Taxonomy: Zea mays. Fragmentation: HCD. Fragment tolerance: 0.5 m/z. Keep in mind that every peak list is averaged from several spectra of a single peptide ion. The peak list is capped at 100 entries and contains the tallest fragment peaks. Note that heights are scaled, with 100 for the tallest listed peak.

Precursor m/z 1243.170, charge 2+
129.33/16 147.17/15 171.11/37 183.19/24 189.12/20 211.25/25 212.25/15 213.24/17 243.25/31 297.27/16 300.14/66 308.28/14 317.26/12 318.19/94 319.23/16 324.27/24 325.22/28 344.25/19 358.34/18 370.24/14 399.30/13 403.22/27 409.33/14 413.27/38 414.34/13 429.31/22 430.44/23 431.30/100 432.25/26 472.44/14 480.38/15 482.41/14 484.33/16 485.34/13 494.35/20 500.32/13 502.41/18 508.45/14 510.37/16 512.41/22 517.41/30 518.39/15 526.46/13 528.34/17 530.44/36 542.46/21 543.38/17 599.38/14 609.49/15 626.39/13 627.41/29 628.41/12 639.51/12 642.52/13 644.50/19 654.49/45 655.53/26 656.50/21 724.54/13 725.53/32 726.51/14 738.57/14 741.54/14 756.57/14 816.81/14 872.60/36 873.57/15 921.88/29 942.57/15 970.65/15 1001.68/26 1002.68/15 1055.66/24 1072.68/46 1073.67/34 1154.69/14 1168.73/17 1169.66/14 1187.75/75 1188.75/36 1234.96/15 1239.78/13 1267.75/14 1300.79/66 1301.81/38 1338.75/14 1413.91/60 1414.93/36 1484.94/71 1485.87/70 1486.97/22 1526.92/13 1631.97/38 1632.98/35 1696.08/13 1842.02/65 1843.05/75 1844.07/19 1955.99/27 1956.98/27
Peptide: STELVNPLFALLDAEFAHSLAVK, 99%
Mods: none
Elemental formula: C115H181N27O34
Calculated monoisotopic mass: 2484.3264 Da
Labelled peaks:
147.17 → y1
171.11 → b2-H2O
189.12 → b2
300.14 → b3-H2O
317.26 → y3
318.19 → b3
403.22 → a4
413.27 → b4-H2O
414.34 → b4-H2O 13C
430.44 → y4
431.30 → b4
432.25 → b4 13C
502.41 → a5
512.41 → b5-H2O
517.41 → y5
530.44 → b5
626.39 → b6-H2O
627.41 → b6-NH3
628.41 → b6-NH3 13C
644.50 → b6
654.49 → y6
724.54 → b7-NH3
725.53 → y7
726.51 → y7 13C
741.54 → b7
816.81 → y15^2
872.60 → y8
873.57 → y8 13C
921.88 → y17^2
1001.68 → y9 or b9
1055.66 → b10-NH3 or y10-NH3
1072.68 → y10 or b10
1168.73 → b11-NH3
1187.75 → y11
1188.75 → y11 13C
1300.79 → y12
1301.81 → y12 13C
1413.91 → y13
1414.93 → y13 13C
1484.94 → y14
1485.87 → y14 13C
1631.97 → y15
1632.98 → y15 13C
1842.02 → y17
1843.05 → y17 13C